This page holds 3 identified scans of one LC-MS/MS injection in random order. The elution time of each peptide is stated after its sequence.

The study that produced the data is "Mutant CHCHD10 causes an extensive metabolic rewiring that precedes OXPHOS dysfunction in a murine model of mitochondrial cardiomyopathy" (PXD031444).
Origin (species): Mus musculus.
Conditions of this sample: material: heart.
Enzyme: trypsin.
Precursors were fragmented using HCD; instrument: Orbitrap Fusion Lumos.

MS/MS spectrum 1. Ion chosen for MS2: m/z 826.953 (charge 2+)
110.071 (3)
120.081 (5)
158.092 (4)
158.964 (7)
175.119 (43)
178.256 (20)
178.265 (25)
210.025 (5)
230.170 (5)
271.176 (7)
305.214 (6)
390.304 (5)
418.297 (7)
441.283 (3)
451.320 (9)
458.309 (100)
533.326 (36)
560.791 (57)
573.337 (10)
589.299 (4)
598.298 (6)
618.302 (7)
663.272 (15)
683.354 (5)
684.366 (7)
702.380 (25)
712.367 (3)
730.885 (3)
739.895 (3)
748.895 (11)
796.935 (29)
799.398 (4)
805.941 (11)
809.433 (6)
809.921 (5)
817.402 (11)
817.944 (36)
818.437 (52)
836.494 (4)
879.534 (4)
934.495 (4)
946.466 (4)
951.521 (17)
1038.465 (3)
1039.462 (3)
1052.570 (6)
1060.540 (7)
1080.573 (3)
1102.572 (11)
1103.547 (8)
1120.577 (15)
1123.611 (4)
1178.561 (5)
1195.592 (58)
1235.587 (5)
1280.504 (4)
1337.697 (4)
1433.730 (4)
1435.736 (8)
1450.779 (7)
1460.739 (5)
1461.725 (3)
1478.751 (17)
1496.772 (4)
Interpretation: (+304.21)-IDFRDEDGLLR
Chance of being right: 99%
Ion assignments: immonium F = 120.081 | y1-NH3 = 158.092 | y1 = 175.119 | y2-NH3 = 271.176 | whole tag = 305.214 | a1 = 390.304 | b1 = 418.297 | y4-NH3 = 441.283 | y4 = 458.309 | b2 = 533.326 | y9++ = 560.791 | y5 = 573.337 | b7-H2O++ = 589.299 | b7++ = 598.298 | y10++ = 618.302 | b9++ = 683.354 | y6-H2O = 684.366 | y6 = 702.380 | b10-H2O++ = 730.885 | b10++ = 739.895 | y7-H2O = 799.398 | y7 = 817.402 | prec-H2O++ = 817.944 | prec-NH3++ = 818.437 | b4 = 836.494 | b5-NH3 = 934.495 | b5 = 951.521 | a6 = 1052.570 | b6 = 1080.573 | y9-H2O = 1102.572 | y9-NH3 = 1103.547 | y9 = 1120.577 | b7-NH3 = 1178.561 | b7 = 1195.592
Retention time: 61.4 min

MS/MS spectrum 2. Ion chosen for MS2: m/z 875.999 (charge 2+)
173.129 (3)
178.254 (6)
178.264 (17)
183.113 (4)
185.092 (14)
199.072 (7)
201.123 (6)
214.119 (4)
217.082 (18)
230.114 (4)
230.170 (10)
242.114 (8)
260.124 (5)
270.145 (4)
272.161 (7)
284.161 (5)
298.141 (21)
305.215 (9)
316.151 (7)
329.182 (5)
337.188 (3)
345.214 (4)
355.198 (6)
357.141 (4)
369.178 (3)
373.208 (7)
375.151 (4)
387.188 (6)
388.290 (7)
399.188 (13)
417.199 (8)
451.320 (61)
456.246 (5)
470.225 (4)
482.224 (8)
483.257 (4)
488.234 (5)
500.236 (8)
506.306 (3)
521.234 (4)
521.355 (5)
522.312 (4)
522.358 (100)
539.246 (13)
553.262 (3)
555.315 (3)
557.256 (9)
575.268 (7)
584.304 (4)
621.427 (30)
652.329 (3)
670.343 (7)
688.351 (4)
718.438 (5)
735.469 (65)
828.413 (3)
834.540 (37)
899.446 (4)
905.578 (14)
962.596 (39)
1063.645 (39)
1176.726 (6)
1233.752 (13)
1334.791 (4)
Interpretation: DTVTTGLTGAVNVAK(+304.21)
Chance of being right: 99%
Ion assignments: int. TV-CO = 173.129 | int. TV-H2O = 183.113 | b2-H2O = 199.072 | int. TV = 201.123 | int. VN = 214.119 | b2 = 217.082 | int. TGA = 230.114 | int. TTG-H2O = 242.114 | int. TTG = 260.124 | int. TGL = 272.161 | b3-H2O = 298.141 | whole tag = 305.215 | b3 = 316.151 | int. GLTG = 329.182 | int. TTGL = 373.208 | b4-H2O = 399.188 | b4 = 417.199 | y1 = 451.320 | b5-H2O = 500.236 | y2 = 522.358 | b6-H2O = 557.256 | b6 = 575.268 | y3 = 621.427 | b7-H2O = 670.343 | b7 = 688.351 | y4 = 735.469 | b9-H2O = 828.413 | y5 = 834.540 | b10-H2O = 899.446 | y6 = 905.578 | y7 = 962.596 | y8 = 1063.645 | y9 = 1176.726 | y10 = 1233.752 | y11 = 1334.791
Retention time: 54.1 min

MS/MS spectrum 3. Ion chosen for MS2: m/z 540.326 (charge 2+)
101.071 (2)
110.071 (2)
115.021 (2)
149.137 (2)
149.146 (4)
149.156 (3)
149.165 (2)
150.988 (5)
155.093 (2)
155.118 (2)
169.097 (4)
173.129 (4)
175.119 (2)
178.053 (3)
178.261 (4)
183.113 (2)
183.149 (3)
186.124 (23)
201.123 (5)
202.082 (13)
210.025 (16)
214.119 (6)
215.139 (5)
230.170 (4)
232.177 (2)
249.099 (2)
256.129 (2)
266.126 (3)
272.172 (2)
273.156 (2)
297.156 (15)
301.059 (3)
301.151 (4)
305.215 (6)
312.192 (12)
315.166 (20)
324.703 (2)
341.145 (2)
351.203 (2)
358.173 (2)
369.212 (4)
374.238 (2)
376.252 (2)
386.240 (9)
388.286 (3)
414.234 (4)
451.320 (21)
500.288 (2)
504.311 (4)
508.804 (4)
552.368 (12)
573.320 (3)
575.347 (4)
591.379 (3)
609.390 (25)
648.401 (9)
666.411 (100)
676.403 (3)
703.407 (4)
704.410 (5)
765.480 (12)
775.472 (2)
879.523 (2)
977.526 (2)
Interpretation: LSNVGGTK(+304.21)
Chance of being right: 99%
Ion assignments: a2 = 173.129 | b2-H2O = 183.113 | int. NV-CO = 186.124 | b2 = 201.123 | int. SN = 202.082 | int. NV = 214.119 | b3-H2O = 297.156 | int. SNV = 301.151 | whole tag = 305.215 | b3 = 315.166 | y4-H2O++ = 324.703 | int. SNVG = 358.173 | y5-H2O++ = 374.238 | a4 = 386.240 | b4 = 414.234 | y1 = 451.320 | y2 = 552.368 | y3-H2O = 591.379 | y3 = 609.390 | y4-H2O = 648.401 | y4 = 666.411 | y5 = 765.480 | y6 = 879.523
Retention time: 14.4 min